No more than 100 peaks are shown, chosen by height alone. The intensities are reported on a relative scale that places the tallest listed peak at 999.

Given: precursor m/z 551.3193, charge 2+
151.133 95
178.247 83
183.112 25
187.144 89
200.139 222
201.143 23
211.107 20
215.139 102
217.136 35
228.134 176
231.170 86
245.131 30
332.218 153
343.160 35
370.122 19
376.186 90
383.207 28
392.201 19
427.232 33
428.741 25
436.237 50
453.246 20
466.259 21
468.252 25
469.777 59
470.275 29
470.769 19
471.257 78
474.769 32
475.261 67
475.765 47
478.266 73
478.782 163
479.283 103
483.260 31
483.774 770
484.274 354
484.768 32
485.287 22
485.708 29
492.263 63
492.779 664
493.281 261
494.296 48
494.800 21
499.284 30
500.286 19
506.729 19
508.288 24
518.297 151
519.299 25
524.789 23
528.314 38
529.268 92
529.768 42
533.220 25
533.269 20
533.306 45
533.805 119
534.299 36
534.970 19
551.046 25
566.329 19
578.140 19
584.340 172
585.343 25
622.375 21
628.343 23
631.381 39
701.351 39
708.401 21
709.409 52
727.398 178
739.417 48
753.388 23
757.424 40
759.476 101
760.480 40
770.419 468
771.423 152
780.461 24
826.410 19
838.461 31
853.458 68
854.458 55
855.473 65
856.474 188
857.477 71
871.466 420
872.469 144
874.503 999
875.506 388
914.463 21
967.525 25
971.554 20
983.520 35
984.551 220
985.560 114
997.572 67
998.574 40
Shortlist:
* NLDKLWTLV, 99%
Calculated monoisotopic mass: 1100.6230 Da
Precursor mass error: +1.0 ppm
Explained intensity: 71%
Backbone bonds with an ion: 8 of 8
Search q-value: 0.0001
Source protein: Large ribosomal subunit protein uL15 (RPL27A, P46776)
Protein positions: 74-82
Taxon: Homo sapiens
Neutral mass: 1100.624 Da
Order taken from the database: none
Fragment annotation:
* 187.14 = int(TL-28)
* 200.14 = a2
* 201.14 = a2+i
* 211.11 = b2-17
* 215.14 = int(TL)
* 228.13 = b2
* 231.17 = y2
* 332.22 = y3
* 343.16 = b3
* 427.23 = b7-18(2+)
* 436.24 = b7(2+)
* 453.25 = b4-18
* 471.26 = b4
* 483.77 = b8-18(2+)
* 484.27 = b8-18(2+)+i
* 485.29 = y8-18(2+)
* 492.78 = b8(2+)
* 493.28 = b8(2+)+i
* 494.30 = y8(2+)
* 494.80 = y8(2+)+i
* 500.29 = y4-18
* 518.30 = y4
* 519.30 = y4+i
* 566.33 = b5-18
* 584.34 = b5
* 585.34 = b5+i
* 631.38 = y5
* 753.39 = b6-17
* 759.48 = y6
* 760.48 = y6+i
* 770.42 = b6
* 771.42 = b6+i
* 853.46 = b7-18
* 854.46 = b7-18+i
* 871.47 = b7
* 872.47 = b7+i
* 874.50 = y7
* 875.51 = y7+i
* 967.53 = b8-17
* 984.55 = b8
* 985.56 = b8+i

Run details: Sample species: Homo sapiens. The sample: material: CD34-enriched hematopoietic progenitor cells from mobilized blood; clinical group: benign (no hematological malignancy); extract: HLA class I peptides (W6/32 immunoaffinity); method: nano-LC-MS/MS, Orbitrap Fusion Lumos, CID, positive. Prep note: protease digestion skipped. Peptide fragmentation: CID.